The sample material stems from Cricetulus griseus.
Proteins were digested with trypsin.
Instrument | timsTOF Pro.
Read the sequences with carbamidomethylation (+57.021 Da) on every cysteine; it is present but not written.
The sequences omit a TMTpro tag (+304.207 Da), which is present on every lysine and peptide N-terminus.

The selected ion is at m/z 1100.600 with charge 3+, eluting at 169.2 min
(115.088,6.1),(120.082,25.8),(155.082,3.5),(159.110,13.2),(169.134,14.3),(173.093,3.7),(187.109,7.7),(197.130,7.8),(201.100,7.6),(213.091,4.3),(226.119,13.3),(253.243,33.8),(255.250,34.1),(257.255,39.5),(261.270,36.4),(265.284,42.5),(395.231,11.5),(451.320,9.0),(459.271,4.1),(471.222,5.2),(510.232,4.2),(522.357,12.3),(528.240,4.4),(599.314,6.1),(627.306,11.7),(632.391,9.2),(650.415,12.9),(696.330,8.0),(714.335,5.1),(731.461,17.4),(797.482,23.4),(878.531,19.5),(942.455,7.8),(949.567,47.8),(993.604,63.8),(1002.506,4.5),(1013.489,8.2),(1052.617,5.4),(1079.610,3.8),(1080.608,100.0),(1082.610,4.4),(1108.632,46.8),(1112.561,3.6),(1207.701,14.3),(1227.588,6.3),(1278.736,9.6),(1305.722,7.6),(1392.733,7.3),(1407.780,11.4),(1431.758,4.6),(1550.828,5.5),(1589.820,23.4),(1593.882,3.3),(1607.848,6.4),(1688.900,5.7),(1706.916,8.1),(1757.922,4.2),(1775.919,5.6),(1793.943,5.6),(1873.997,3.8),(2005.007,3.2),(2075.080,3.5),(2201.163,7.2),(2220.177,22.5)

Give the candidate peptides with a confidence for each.
VIDVFAMPQSGTGVSVEAVDPVFQAK
Estimated probability: 0.99

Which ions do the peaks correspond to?
  1080.608 b7
  993.604 y6
  949.567 b6
  1108.632 y7
  120.082 imm(F)
  797.482 y4
  1589.820 b13-H2O
  2220.177 y19
  878.531 b5
  731.461 b4
  1207.701 y8
  169.134 PV-CO internal
  226.119 PQ internal
  650.415 y3
  522.357 y2
  1407.780 y10
  1278.736 y9
  632.391 b3
  451.320 y1
  1706.916 b14
  197.130 PV internal
  187.109 VS internal
  1305.722 b9
  1607.848 b13
  1688.900 b14-H2O
  1793.943 b15
  1775.919 b15-H2O
  1550.828 b12
  1052.617 a7
  471.222 PQSGT internal
  1431.758 b11-H2O
  528.240 PQSGTG internal
  2075.080 b18-H2O
  1593.882 y12

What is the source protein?
26S proteasome non-ATPase regulatory subunit 14 (Psmd14, G3I179), residues 69 to 94.